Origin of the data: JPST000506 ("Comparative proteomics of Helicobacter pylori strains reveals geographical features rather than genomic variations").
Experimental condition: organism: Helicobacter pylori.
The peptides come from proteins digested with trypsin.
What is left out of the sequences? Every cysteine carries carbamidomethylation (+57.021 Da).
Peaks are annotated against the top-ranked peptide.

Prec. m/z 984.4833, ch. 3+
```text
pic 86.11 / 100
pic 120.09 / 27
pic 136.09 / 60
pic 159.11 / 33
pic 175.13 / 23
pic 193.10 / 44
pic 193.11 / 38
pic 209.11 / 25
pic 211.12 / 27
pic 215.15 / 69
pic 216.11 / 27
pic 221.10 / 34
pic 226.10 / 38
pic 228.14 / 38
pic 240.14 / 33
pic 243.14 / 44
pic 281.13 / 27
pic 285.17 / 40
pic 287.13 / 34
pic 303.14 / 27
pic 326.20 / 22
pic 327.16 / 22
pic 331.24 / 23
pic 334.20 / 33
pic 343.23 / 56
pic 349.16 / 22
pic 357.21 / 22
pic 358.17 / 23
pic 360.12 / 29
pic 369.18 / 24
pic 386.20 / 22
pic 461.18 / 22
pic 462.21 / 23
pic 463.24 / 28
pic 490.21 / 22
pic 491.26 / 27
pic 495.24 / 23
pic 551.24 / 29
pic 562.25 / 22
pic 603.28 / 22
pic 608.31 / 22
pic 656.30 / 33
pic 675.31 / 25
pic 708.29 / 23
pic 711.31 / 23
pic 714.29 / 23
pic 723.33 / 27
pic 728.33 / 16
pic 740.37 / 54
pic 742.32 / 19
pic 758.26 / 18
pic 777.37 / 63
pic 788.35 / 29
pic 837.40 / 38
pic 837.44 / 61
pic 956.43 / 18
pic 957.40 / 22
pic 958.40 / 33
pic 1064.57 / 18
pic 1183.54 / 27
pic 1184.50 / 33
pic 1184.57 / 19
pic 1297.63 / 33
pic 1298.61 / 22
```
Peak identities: y6 = 740.37, y7 = 837.44, y9 = 1064.57, y23^2+ = 1298.61, b2 = 243.14, y4-NH3 = 463.24
Assignment: LEIGSLVEDDFHNFSALNLPPYHPAR [0.60]